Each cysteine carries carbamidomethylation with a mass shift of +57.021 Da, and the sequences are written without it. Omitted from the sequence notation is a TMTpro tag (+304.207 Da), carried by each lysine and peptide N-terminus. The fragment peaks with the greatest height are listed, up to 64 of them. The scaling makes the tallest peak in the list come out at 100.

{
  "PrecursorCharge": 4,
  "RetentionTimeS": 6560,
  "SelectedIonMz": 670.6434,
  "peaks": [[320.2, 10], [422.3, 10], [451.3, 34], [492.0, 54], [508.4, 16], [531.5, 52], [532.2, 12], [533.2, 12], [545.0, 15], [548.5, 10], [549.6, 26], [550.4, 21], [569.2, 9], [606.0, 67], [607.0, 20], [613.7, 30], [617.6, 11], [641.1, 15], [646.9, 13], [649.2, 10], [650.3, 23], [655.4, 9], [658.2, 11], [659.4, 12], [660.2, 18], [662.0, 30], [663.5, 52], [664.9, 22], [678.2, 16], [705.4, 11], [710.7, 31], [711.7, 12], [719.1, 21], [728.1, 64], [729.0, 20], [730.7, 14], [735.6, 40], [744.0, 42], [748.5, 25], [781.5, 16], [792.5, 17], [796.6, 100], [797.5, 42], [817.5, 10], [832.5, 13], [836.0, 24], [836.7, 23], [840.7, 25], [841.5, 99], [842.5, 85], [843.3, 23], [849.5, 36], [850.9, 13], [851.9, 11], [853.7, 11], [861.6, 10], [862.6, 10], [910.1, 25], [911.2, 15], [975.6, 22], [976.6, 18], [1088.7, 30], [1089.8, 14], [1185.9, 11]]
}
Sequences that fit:
1) VENTLNIHEDLDKVK (near certain, 99%)
Modified residues: only the fixed ones
Molecular formula: C100[13C]21H202N24[15N]6O36
Precursor error: +0.8 ppm
Share of listed intensity explained: 48%
Bonds covered: 10 of 14
Species: Homo sapiens
Fragment annotation:
451.3,y1
492.0,y3++
549.6,y4++
606.0,y5++
663.5,y6++
728.1,y7++
796.6,y8++
531.5,y8+++
910.1,y10++
748.5,b4
861.6,b5
975.6,b6
1088.7,b7
545.0,b7++
613.7,b8++
678.2,b9++
735.6,b10++
849.5,b12++
744.0,b14+++
840.7,b12-H2O++
1089.8,b7 isotope

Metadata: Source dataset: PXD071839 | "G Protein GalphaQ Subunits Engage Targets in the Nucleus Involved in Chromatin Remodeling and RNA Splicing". This sample is of Homo sapiens origin. Cleaved with trypsin. Spectra were acquired by CID fragmentation; the instrument was Orbitrap Fusion. Fragments were measured at unit resolution, so match them within 0.5 m/z.